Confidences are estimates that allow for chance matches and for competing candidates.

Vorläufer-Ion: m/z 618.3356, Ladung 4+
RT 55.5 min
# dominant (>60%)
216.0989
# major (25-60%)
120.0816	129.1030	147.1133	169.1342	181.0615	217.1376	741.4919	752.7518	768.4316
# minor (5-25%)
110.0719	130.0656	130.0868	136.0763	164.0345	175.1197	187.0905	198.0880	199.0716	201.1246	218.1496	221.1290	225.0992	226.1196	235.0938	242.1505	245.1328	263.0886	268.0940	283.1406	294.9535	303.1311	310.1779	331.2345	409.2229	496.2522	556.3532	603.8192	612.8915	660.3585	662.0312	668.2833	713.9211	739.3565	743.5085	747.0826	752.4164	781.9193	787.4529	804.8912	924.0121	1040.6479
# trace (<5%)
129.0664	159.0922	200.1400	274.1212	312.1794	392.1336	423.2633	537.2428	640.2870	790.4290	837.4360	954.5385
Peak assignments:
ion	m/z
y1 +K	147.11
y2 +A	218.15
y3 +L	331.23
y7	741.49
y10 +GNK	1040.65
y11++ +A	556.35
y12++ +L	612.89
y14++ +SD	713.92
y15++ +F	787.45
y17++ +SW	924.01
y18+++ +H	662.03
y21+++ +SAI	752.42
b2 +SQ	216.10
b3 +S	303.13
y1-H2O	129.10
y1-NH3	130.09
y2-H2O	200.14
y2-NH3	201.12
b2-H2O	198.09
b2-NH3	199.07
AG internal	129.07
HS internal	225.10
LAG internal	242.15
SW internal	274.12
SAIH internal	409.22
imm H	110.07
imm F	120.08
imm W	159.09
y21+++ isotope	752.75
First choice: SQSAIHSWFSDLAGNKPLSILAK (secure)
Modifications: none
Molecular formula: C112H176N30O33
Intensity explained: 54%
Cleavages seen: 13 of 22
Taxon: Homo sapiens
Measured neutral mass: 2469.313 Da
Residues whose order the peaks leave open: S1-Q2, A4-I5, S7-W8, S10-D11, G14-K16, P17-I20

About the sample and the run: The biological source of the sample is Homo sapiens. Proteins were subjected to digestion with trypsin. Ion dissociation was performed by HCD.